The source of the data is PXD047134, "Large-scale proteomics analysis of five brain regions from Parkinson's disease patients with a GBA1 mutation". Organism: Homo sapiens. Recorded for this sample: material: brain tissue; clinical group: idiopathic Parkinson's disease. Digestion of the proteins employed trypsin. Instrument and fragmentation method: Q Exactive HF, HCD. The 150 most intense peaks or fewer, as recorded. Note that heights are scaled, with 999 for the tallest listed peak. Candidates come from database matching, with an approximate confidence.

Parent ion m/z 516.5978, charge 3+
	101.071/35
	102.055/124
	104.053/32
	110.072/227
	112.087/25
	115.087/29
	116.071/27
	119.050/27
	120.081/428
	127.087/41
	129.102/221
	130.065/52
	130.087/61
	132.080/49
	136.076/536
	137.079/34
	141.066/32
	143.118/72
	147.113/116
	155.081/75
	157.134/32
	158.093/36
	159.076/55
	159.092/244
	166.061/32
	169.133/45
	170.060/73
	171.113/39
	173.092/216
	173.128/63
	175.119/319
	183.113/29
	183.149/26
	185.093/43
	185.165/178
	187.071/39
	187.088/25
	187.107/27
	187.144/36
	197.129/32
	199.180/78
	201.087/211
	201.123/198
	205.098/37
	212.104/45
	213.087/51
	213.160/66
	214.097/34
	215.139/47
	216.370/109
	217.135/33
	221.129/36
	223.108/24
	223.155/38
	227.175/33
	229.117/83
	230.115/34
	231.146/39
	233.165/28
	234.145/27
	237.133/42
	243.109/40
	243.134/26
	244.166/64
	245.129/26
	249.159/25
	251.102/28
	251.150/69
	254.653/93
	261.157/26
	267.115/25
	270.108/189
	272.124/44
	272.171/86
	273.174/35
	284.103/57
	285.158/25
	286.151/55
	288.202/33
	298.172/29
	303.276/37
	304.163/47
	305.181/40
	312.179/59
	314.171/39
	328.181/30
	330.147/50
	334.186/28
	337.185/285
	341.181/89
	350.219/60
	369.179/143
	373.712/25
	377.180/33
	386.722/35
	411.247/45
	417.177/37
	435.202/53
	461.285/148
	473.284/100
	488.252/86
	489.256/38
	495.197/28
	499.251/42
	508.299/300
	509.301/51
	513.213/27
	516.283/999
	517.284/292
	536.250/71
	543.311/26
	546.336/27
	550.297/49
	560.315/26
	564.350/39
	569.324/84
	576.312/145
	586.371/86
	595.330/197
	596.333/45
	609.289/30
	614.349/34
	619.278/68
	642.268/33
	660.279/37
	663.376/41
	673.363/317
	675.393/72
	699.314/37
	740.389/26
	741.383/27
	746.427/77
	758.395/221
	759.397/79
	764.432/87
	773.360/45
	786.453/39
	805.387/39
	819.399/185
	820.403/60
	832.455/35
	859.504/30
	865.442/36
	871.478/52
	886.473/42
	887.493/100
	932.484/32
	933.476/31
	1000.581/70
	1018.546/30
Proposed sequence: WNQTFIYSPVHR (prob. 99%)
Elemental formula: C73H102N20O18 | Mass error: +2.2 ppm | Share of listed intensity explained: 27% | From protein: Regulating synaptic membrane exocytosis protein 2 (RIMS2, Q9UQ26) | Organism: Homo sapiens | Precursor neutral mass: 1546.772 Da | Order not fixed by the main ion series: W1-T4
Matched peaks:
mz,ion
136.076,immonium Y
120.081,immonium F
175.119,y1+
508.299,y4+
159.092,immonium W
110.072,immonium H
758.395,y6+
595.330,y5+
254.653,y4++
759.397,y6+ M+1
312.179,y2+
284.103,b2-NH3+
871.478,y7+
509.301,y4+ M+1
411.247,y3+
773.360,b6-NH3+
596.333,y5+ M+1
660.279,b5-NH3+
158.093,y1-NH3+
101.071,immonium Q
137.079,immonium Y M+1
377.180,int QTF
1018.546,y8+
298.172,y5++
334.186,int PVH
513.213,b4-NH3+
740.389,y6-H2O+
112.087,immonium R-NH3